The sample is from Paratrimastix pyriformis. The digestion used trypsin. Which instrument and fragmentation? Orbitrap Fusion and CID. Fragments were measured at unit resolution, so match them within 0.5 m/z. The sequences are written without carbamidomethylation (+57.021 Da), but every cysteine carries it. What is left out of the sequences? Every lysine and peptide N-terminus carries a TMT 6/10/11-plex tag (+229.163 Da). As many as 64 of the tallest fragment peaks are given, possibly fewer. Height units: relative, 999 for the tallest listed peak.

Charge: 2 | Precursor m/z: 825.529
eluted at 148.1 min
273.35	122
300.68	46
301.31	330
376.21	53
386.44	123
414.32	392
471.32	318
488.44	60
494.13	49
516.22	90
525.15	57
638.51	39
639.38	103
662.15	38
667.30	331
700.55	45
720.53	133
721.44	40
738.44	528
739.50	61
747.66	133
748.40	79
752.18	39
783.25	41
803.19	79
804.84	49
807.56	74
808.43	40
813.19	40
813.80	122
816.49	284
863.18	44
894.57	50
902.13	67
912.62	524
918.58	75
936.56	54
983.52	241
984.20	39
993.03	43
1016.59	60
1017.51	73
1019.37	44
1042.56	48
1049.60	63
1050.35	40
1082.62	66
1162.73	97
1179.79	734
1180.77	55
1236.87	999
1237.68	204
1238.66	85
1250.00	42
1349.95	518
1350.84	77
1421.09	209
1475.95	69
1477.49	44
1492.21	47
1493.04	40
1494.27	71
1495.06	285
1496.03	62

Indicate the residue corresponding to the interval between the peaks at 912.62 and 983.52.
The separation is 70.90, consistent with alanine (A) at residue mass 71.04.

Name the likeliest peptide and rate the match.
AIGPVAPTLLSIIR
Confidence: almost certain, 99%

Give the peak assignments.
{"273.35": "a1", "301.31": "b1", "386.44": "a2", "414.32": "b2", "471.32": "b3", "488.44": "y4", "639.38": "a5", "667.30": "b5", "720.53": "b6-H2O", "721.44": "b6-H2O 13C", "738.44": "b6", "739.50": "b6 13C", "807.56": "a7", "816.49": "p-H2O²⁺", "894.57": "y8-H2O", "912.62": "y8", "918.58": "b8-H2O", "936.56": "b8", "983.52": "y9", "1049.60": "b9", "1082.62": "y10", "1162.73": "b10", "1179.79": "y11", "1180.77": "y11 13C", "1236.87": "y12", "1237.68": "y12 13C", "1250.00": "b11", "1349.95": "y13", "1350.84": "y13 13C", "1475.95": "b13"}

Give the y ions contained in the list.
y4, y8, y9, y10, y11, y12 and y13.

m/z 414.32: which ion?
For m/z 414.32, the assignment is b2: the first 2 residues (AI), charge 1+.

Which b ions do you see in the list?
b1, b2, b3, b5, b6, b8, b9, b10, b11 and b13.

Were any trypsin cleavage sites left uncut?
The peptide contains none.